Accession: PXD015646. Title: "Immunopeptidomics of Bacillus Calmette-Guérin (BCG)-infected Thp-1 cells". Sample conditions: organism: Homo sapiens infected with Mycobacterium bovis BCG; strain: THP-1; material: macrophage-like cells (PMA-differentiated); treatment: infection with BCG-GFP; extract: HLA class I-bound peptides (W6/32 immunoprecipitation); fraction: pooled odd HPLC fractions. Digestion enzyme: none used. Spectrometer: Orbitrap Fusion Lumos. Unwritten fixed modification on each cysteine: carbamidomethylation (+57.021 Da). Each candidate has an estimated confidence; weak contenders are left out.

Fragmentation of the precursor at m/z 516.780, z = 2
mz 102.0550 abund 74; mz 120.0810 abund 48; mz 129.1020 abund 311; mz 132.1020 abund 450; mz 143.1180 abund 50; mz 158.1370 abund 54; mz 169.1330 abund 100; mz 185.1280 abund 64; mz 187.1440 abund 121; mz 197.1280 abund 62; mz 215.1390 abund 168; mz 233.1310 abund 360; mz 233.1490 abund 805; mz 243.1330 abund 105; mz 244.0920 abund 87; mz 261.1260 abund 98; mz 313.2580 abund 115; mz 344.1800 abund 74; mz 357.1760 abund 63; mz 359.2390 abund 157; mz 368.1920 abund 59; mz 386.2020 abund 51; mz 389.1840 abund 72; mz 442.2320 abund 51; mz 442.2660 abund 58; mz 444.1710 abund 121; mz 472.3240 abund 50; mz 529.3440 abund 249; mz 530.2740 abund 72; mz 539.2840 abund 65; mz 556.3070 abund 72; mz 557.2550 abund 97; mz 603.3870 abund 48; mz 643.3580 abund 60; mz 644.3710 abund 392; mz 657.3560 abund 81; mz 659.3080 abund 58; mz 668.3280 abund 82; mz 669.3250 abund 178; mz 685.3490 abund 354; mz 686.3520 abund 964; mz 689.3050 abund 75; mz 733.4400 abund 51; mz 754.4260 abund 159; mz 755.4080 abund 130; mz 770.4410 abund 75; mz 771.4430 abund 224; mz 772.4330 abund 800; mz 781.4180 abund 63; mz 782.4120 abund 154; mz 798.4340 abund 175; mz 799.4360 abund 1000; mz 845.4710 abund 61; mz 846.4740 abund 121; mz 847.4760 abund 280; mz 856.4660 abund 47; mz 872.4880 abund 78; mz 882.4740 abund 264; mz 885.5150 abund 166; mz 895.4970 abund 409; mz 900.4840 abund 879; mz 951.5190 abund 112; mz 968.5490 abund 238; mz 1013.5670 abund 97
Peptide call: M[+15.9949]LQDGIARL
Estimated confidence: very high, 99%
Modifications: oxidation on M1 | Chemical formula: C43H77N13O14S | Protein: Ribosomal oxygenase 1 (RIOX1, Q9H6W3) | Location: 550-558 | Neutral mass: 1031.545 Da | Order taken from the database: A7-R8
Interpreted peaks:
m/z 132.1020: y1 +L
m/z 359.2390: y3 +AR
m/z 472.3240: y4 +I
m/z 529.3440: y5 +G
m/z 644.3710: y6 +D
m/z 772.4330: y7 +Q
m/z 885.5150: y8 +L
m/z 261.1260: b2 +M[+15.9949]L
m/z 389.1840: b3 +Q
m/z 754.4260: y7-18
m/z 755.4080: y7-17
m/z 197.1280: b2-64
m/z 233.1310: a2
m/z 357.1760: int LQD